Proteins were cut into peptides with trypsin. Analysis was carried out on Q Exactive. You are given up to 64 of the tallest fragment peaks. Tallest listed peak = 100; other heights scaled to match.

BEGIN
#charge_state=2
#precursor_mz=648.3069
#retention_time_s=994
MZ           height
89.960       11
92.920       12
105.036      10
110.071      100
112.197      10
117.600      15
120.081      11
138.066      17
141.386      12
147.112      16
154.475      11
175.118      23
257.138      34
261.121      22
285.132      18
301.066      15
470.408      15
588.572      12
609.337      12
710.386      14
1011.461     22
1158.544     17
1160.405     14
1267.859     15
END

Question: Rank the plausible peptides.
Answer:
* HFGDETPHTVR (99%)

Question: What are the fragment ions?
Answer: 110.07 (Imm-H) | 120.08 (Imm-F) | 175.12 (y1) | 257.14 (a2) | 285.13 (b2) | 609.34 (y5) | 710.39 (y6) | 1158.54 (y10)

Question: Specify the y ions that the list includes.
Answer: y1, y5, y6 and y10.

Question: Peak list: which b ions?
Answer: b2.

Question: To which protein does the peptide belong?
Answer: DUF4136 domain-containing protein (NITMOv2_0893, A0A0K2G8P2), residues 187 to 197.

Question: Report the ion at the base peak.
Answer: The identity of the m/z 110.071 peak is Imm-H: the immonium ion of histidine.